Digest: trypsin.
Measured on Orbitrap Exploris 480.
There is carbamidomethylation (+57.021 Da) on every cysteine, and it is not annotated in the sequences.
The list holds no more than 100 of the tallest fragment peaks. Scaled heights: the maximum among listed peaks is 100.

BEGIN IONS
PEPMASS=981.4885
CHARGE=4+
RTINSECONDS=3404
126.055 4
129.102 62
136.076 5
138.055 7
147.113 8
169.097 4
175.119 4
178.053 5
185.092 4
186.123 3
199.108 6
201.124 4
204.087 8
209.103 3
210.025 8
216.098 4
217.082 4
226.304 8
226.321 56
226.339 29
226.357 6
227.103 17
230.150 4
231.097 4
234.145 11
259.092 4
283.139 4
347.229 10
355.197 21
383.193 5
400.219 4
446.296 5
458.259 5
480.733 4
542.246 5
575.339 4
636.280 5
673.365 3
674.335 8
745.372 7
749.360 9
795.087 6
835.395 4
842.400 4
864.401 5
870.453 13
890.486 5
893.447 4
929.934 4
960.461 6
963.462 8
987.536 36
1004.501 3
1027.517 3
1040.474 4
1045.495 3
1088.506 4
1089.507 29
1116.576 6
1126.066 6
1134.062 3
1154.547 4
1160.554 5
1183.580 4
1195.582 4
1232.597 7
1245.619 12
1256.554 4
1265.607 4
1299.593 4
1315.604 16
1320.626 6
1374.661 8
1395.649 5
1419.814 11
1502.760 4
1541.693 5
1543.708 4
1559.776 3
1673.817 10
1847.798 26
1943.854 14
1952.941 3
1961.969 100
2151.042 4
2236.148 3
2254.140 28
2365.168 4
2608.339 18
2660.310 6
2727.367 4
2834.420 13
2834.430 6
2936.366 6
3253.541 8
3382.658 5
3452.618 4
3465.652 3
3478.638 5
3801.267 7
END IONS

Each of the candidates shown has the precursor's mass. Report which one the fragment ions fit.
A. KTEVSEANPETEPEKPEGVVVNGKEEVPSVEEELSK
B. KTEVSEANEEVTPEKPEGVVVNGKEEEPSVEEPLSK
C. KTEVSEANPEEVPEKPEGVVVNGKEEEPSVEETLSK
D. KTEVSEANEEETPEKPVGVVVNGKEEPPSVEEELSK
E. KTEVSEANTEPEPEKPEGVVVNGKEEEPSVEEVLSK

Candidate E. Matched b and y ion counts: 23 for A, 13 for B, 11 for C, 11 for D and 31 for E.

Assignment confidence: very strong
Fragment annotation: 1961.97 = parent 2+, 129.10 = y1-H2O, 987.54 = y9, 1089.51 = b10, 2254.14 = y21, 355.20 = internal-PEK, 2608.34 = y24, 1315.60 = b12, 1245.62 = y11, 234.15 = y2, 347.23 = y3, 1673.82 = y15, 147.11 = y1, 674.34 = b6, 1374.66 = y12, 745.37 = b7, 2834.43 = y26, 960.46 = b9, 1116.58 = y10, 2936.37 = b27, 2660.31 = b25-H2O, 1541.69 = b14, 446.30 = y4, 458.26 = b4, 383.19 = internal-PEGV, 542.25 = internal-PSVEE, 890.49 = y8, 893.45 = b25 3+, 1265.61 = y35 3+, 1502.76 = y13, 835.40 = b15 2+, 2151.04 = b20, 230.15 = b2, 480.73 = b9 2+, 575.34 = y5, 1559.78 = y14, 3465.65 = y32, 2236.15 = y21-H2O